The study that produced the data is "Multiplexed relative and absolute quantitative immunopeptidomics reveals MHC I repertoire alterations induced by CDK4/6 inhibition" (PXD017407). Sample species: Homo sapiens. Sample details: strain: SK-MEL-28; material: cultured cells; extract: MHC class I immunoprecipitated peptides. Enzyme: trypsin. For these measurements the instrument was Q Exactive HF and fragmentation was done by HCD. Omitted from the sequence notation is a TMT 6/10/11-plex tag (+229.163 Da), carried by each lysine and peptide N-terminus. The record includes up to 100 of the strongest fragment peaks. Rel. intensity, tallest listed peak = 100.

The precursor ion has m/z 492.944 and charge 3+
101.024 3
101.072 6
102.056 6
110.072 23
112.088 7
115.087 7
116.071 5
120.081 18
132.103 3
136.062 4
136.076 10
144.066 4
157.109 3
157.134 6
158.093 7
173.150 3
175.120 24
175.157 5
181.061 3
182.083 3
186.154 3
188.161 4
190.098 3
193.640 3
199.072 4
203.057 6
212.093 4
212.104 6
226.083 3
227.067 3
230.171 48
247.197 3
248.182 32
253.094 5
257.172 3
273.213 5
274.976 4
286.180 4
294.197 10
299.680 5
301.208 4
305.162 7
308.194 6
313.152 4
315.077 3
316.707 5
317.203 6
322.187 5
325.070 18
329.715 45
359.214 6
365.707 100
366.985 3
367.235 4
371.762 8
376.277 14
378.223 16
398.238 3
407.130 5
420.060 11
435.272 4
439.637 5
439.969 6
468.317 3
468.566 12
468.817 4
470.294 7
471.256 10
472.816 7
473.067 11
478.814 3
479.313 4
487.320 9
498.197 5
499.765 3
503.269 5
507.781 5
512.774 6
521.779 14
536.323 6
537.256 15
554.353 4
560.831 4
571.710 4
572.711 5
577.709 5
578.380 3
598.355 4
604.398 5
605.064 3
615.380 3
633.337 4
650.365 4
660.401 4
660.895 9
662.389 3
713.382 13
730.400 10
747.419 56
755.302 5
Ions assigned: b4^2 365.707 | y6 747.419 | tag ion 230.171 | y1 175.120 | Imm-F 120.081 | b7^2 521.779 | b4-NH3 713.382 | b6^2 471.256 | b4 730.400 | b2 487.320 | Imm-R-NH3 112.088 | y1-NH3 158.093 | y2-NH3 305.162 | b2-NH3 470.294 | b3^2 308.194 | Imm-Q 101.072 | y4 536.323 | b7-H2O^2 512.774 | y2 322.187 | b3-NH3^2 299.680 | y5-NH3 633.337 | PNT internal 313.152 | y5 650.365 | y3 435.272 | b3-NH3 598.355 | b3 615.380 | b1^2 193.640 | y1-H2O 157.109
Putative peptide: RTQDPNTIFR (secure, 99%)
From protein: Ras GTPase-activating protein 3 (RASA3, Q14644) | Species: Homo sapiens | Observed mass: 1475.810 Da